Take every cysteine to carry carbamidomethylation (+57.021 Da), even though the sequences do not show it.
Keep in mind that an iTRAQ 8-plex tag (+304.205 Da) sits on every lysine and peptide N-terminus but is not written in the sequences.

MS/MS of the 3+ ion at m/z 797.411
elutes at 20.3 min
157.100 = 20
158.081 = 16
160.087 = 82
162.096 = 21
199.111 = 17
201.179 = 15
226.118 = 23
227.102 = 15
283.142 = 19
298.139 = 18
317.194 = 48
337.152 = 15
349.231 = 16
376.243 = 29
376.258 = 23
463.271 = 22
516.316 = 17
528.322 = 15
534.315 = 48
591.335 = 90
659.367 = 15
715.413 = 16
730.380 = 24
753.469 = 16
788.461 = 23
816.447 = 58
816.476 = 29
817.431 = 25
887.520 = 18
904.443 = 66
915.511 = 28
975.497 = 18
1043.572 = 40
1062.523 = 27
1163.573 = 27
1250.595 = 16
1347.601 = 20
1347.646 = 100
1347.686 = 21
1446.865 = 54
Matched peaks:
int. PQ	226.118
y3	317.194
b1	376.243
b2	463.271
b3-H2O	516.316
b3	534.315
b4	591.335
y7	730.380
b6	816.447
y8	817.431
a7	887.520
y9	904.443
b7	915.511
y10	975.497
b8	1043.572
y11	1062.523
y12	1163.573
y13	1250.595
y14	1347.646
Sequence: ASAGPQVQPSTSASSANLDAAR
How sure: 0.99
Modified residues: only the fixed ones
Elemental formula: C91[13C]7H164N31[15N]O37
Intensity explained: 60%
Bond coverage: 15 of 21

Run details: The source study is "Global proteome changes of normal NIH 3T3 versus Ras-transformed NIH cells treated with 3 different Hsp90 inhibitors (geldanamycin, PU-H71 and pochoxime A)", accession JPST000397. The biological material was derived from Mus musculus. An isogenic pair of normal and Ras-transformed NIH-3T3 mouse fibroblasts was used to test how three chemically different Hsp90 inhibitors (geldanamycin, PU-H71, pochoxime A) change the proteome, and whether transformed cells are more sensitive. Cells were treated at IC25 doses or with DMSO for 24 h, and the eight conditions were multiplexed with iTRAQ 8-plex in three biological experiments, each fractionated before LC-MS/MS. Cleavage enzyme: trypsin. Instrument = TripleTOF 5600.